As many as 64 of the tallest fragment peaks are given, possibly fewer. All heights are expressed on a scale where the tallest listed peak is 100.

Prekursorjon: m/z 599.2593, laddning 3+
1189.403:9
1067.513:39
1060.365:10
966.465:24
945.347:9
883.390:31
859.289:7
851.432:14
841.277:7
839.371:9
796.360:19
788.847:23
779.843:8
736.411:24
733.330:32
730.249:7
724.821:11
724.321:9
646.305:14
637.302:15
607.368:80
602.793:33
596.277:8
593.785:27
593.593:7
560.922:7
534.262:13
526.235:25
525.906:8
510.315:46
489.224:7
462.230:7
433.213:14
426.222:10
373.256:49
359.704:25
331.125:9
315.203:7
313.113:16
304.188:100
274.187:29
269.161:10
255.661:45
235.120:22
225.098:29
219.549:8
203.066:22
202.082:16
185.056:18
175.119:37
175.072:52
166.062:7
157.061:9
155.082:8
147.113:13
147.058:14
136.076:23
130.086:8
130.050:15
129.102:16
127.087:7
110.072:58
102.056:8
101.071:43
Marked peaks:
175.119  y1 +R
274.187  y2 +V
373.256  y3 +V
510.315  y4 +H
255.661  y4²⁺
607.368  y5 +P
304.188  y5²⁺
736.411  y6 +E
851.432  y7 +D
426.222  y7²⁺
966.465  y8 +D
1067.513  y9 +T
534.262  y9²⁺
602.793  y10²⁺ +H
646.305  y11²⁺ +S
733.330  y12²⁺ +C(pam)
489.224  y12³⁺
560.922  y14³⁺ +SQ
203.066  b2 +DS
331.125  b3 +Q
1060.365  b9
1189.403  b10 +E
359.704  y6-H2O²⁺
593.785  y10-H2O²⁺
637.302  y11-H2O²⁺
724.321  y12-H2O²⁺
724.821  y12-NH3²⁺
788.847  y13-NH3²⁺
185.056  b2-H2O
313.113  b3-H2O
175.072  a2
225.098  int SH
235.120  int PH
101.071  imm(Q)
102.056  imm(E)
110.072  imm(H)
Suggested sequence: DSQC(pam)SHTDDEPHVVR (0.99)
Mods: propionamide on C4
Formula: C71H110N24O29S
Matched intensity: 76%
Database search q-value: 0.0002
Looks chimeric with: GGSISGGGYGSGGGK/2 at m/z 599.28, with y1 147.113, b3 202.082, y6 462.230, y10 796.360, y11 883.390

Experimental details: Cleaved with trypsin. Recorded on Q Exactive.